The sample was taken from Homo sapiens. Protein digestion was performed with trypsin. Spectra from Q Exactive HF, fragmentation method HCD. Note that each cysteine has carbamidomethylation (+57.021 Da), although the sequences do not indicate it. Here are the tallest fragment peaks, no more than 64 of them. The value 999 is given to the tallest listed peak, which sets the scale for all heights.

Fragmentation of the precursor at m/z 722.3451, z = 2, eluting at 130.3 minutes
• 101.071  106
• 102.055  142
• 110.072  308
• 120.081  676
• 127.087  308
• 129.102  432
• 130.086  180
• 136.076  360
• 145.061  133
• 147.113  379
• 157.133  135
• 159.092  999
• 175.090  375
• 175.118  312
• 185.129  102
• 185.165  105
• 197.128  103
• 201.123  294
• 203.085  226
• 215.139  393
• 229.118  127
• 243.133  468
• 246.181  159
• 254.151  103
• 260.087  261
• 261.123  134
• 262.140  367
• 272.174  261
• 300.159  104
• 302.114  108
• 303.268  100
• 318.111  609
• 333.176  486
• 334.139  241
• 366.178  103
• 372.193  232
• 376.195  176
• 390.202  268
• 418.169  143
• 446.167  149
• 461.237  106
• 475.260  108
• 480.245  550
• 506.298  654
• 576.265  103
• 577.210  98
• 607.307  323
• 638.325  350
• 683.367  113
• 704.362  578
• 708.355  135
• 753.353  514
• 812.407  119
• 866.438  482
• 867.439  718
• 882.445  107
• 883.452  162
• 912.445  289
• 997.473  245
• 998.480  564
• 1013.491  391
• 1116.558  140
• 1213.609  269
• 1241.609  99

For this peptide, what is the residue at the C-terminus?
K, that is, lysine.

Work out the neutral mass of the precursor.
It is 1442.676 Da, since (m/z − 1.00728) × 2 gives that value.

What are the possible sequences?
AMDLTGFSDPYVK (confidence 99%)

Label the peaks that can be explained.
120.081 → imm(F)
129.102 → y1-H2O
130.086 → y1-NH3
136.076 → imm(Y)
147.113 → y1
175.090 → a2
203.085 → b2
246.181 → y2
318.111 → b3
506.298 → y4
708.355 → y6
912.445 → y8
1013.491 → y9
1241.609 → y11
Apparently also in the isolation window: SGDWMIDYVSNR/2 at m/z 721.82, with b2 145.061, y1 175.118, b3 260.087, y3 376.195, b4 446.167, y4 475.260, b5 577.210, y5 638.325, y6 753.353, y7 866.438, y8 997.473